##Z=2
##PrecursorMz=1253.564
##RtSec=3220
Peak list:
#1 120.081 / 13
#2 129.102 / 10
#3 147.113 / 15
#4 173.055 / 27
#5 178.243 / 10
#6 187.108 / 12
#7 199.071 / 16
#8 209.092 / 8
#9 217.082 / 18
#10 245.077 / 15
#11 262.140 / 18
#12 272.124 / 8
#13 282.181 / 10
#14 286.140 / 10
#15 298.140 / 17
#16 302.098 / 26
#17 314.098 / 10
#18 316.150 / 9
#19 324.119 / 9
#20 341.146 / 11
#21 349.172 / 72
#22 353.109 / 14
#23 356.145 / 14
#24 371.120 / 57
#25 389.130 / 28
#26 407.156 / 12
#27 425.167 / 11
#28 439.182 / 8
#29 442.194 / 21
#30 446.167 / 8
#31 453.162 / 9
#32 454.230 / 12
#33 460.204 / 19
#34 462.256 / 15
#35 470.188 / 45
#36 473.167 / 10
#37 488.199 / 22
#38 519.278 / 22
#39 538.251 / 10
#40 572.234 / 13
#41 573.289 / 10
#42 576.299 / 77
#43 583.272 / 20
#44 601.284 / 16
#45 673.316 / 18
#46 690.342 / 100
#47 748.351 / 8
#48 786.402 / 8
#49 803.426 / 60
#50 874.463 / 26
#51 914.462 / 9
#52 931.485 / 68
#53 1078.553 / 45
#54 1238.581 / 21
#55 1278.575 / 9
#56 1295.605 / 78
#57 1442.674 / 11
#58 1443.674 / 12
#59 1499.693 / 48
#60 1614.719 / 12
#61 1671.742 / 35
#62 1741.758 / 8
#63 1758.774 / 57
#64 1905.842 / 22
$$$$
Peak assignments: 147.113 y1 +K, 262.140 y2 +D, 349.172 y3 +S, 462.256 y4 +I, 519.278 y5 +G, 576.299 y6 +G, 690.342 y7 +N, 803.426 y8 +L, 874.463 y9 +A, 931.485 y10 +G, 1078.553 y11 +F, 1238.581 y12 +C(cam), 1295.605 y13 +G, 1442.674 y14 +F, 1499.693 y15 +G, 1614.719 y16 +D, 1671.742 y17 +G, 1758.774 y18 +S, 1905.842 y19 +F, 173.055 b2 +GD, 302.098 b3 +E, 389.130 b4 +S, 488.199 b5 +V, 601.284 b6 +L, 748.351 b7 +F, 129.102 y1-H2O, 673.316 y7-NH3, 786.402 y8-NH3, 914.462 y10-NH3, 1278.575 y13-NH3, 1741.758 y18-NH3, 371.120 b4-H2O, 470.188 b5-H2O, 583.272 b6-H2O, 460.204 a5, 573.289 a6, 187.108 int. SV, 199.071 int. ES-H2O, 217.082 int. ES, 245.077 int. DE, 298.140 int. ESV-H2O, 316.150 int. ESV, 407.156 int. FSGD, 120.081 imm(F), 1443.674 y14 M+1
Proposed peptide: GDESVLFSGDGFGC(cam)FGALNGGISDK
Posterior probability: 99%
Other candidates: none
Share of listed intensity explained: 86%; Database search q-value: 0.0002; Measured neutral mass: 2505.113 Da; Order not shown by the fragments: G1-D2

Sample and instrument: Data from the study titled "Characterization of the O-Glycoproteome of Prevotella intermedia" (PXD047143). This one is from Prevotella intermedia ATCC 25611 = DSM 20706. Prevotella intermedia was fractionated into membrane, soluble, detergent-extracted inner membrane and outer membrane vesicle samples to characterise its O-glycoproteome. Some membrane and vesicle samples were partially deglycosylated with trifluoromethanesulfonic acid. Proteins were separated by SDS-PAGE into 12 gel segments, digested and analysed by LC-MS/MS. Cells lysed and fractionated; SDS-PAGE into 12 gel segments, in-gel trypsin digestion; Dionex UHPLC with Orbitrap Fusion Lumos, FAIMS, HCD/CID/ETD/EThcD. Conditions of this sample: strain: ATCC 25611. Protein cleavage by trypsin. Recorded with HCD fragmentation (instrument: Orbitrap Fusion Lumos).